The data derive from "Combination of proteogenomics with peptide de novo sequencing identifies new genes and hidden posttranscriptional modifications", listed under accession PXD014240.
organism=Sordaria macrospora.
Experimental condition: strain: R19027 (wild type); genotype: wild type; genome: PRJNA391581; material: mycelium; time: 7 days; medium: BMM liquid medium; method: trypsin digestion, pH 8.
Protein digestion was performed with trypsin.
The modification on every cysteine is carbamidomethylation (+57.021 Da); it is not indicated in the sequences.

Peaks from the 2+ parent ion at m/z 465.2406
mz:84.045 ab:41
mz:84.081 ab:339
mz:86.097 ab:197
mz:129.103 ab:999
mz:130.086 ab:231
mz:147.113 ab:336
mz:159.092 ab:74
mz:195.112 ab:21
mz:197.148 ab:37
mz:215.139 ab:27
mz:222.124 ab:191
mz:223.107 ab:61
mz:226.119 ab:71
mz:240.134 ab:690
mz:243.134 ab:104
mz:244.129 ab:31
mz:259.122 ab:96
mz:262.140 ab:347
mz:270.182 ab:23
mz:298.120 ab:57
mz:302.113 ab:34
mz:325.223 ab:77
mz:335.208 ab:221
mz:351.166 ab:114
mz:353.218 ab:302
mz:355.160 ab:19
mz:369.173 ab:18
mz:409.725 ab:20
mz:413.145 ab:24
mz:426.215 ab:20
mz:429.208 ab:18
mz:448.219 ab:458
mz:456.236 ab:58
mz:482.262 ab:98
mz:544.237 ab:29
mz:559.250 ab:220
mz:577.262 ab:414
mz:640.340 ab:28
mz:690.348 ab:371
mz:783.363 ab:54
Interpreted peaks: 147.113 (y1), 262.140 (y2), 448.219 (y3), 577.262 (y4), 690.348 (y5), 409.725 (y6 2+), 240.134 (b2), 353.218 (b3), 482.262 (b4), 783.363 (b6), 129.103 (y1-H2O), 130.086 (y1-NH3), 244.129 (y2-H2O), 559.250 (y4-H2O), 222.124 (b2-H2O), 223.107 (b2-NH3), 335.208 (b3-H2O), 84.045 (a1), 325.223 (a3), 456.236 (precursor-H2O 2+), 215.139 (int(IE-CO)), 243.134 (int(IE)), 302.113 (int(WD)), 544.237 (int(IEWD)), 84.081 (imm(K-NH3)), 86.097 (imm(L/I)), 159.092 (imm(W))
Shortlist:
1. [Gln->pyro-Glu]-QKIEWDK: 0.99
Mods: cyclisation to pyroglutamate on the N-terminus | Calculated monoisotopic mass: 928.4654 Da | Error: +1.3 ppm | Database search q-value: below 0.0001 | Observed mass: 928.467 Da | Order not shown by the fragments: none